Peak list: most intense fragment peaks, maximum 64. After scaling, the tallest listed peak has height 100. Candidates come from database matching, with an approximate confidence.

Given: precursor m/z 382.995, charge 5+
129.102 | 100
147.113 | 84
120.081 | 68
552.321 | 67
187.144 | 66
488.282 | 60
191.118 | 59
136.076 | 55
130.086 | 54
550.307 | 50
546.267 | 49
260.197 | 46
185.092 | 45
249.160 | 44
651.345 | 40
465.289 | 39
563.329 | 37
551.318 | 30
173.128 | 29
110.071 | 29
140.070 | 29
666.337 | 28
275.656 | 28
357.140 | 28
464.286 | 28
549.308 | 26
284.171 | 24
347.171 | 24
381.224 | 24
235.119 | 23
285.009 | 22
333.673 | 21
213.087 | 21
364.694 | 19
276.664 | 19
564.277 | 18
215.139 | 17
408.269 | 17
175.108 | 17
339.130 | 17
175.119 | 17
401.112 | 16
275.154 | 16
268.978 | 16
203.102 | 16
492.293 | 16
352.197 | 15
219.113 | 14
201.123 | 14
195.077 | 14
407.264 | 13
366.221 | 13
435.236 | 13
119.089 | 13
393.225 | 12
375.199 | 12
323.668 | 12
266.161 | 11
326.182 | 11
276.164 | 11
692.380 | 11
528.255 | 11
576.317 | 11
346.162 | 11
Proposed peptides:
1. AC(cam)AHHIAENLKPGMPHK, probability 0.90
Theoretical neutral mass: 1909.9403 Da | Protein match: Succinate dehydrogenase [ubiquinone] flavoprotein subunit, mitochondrial (A0A0F7SV99) | Observed mass: 1909.939 Da
Assigned peaks: {"H immonium": 110.071, "y(1)-H2O": 129.102, "y(1)-NH3": 130.086, "y(1)": 147.113, "y(3)(2+)": 191.118, "y(2)-H2O": 266.161, "y(2)": 284.171, "y(6)(2+)": 333.673, "y(3)": 381.224, "y(6)": 666.337}

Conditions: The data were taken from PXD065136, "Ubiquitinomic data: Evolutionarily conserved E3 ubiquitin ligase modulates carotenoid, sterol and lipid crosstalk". In terms of species, the sample is from Phaffia rhodozyma. Experimental condition: strain: CBS 6938; material: cells; time: 12 h culture; extract: K-ε-GG ubiquitin remnant peptide enrichment. Proteins were subjected to digestion with trypsin. Fragmentation by HCD; spectra measured on Q Exactive HF-X.